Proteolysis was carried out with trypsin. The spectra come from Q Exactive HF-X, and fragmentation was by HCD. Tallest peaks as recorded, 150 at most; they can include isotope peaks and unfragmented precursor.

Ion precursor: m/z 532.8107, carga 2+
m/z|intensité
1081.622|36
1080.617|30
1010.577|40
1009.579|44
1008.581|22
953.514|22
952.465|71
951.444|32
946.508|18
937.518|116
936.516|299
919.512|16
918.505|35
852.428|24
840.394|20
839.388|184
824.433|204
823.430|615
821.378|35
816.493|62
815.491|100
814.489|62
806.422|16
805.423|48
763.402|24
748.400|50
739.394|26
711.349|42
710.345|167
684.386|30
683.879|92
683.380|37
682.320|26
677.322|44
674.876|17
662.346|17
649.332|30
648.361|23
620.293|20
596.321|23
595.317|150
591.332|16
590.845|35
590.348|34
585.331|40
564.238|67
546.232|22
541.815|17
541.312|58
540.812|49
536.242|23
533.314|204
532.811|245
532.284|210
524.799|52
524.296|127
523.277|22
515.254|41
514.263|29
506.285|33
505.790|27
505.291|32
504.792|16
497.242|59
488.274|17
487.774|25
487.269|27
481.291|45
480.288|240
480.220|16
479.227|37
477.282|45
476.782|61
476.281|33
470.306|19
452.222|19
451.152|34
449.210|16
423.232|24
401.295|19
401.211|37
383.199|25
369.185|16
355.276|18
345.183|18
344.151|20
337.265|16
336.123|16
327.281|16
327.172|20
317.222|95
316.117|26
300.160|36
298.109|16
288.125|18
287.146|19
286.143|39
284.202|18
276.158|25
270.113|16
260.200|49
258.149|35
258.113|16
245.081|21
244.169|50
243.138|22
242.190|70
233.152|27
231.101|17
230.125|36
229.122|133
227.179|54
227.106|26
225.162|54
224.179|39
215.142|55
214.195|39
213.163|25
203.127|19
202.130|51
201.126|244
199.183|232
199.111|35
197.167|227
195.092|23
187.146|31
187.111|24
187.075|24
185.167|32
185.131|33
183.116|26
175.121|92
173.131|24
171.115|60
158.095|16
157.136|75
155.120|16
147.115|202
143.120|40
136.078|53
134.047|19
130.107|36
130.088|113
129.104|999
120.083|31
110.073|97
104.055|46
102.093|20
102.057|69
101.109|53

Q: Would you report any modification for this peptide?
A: None.

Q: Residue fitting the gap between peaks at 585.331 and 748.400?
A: Peak-to-peak difference 163.069; matches tyrosine (Y), residue mass 163.063.

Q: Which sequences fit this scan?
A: KILDDYGLK - 0.99

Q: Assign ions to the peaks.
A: y(1) = 147.115; y(2) = 260.200; y(3) = 317.222; y(4) = 480.288; y(5) = 595.317; y(6) = 710.345; y(7) = 823.430; y(8) = 936.516; b(2) = 242.190; b(3) = 355.276; b(4) = 470.306; b(5) = 585.331; b(6) = 748.400; b(7) = 805.423; b(8) = 918.505; y(1)-H2O = 129.104; y(1)-NH3 = 130.088; b(2)-H2O = 224.179; b(2)-NH3 = 225.162; b(3)-H2O = 337.265; a(1) = 101.109; a(2) = 214.195; a(3) = 327.281; p-NH3 2+ = 524.296; p 2+ = 532.811; int DYG = 336.123; int LDD = 344.151; int DYGL = 449.210; int DDYG = 451.152; immonium Y = 136.078; y(1)-H2O isotope = 130.107; y(4) isotope = 481.291; p-NH3 2+ isotope = 524.799; p 2+ isotope = 533.314; y(5) isotope = 596.321; y(6) isotope = 711.349; b(7) isotope = 806.422; y(7) isotope = 824.433; b(8) isotope = 919.512; y(8) isotope = 937.518

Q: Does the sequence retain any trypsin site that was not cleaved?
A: It contains 1, located after K1.

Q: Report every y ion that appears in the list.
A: y1, y2, y3, y4, y5, y6, y7 and y8.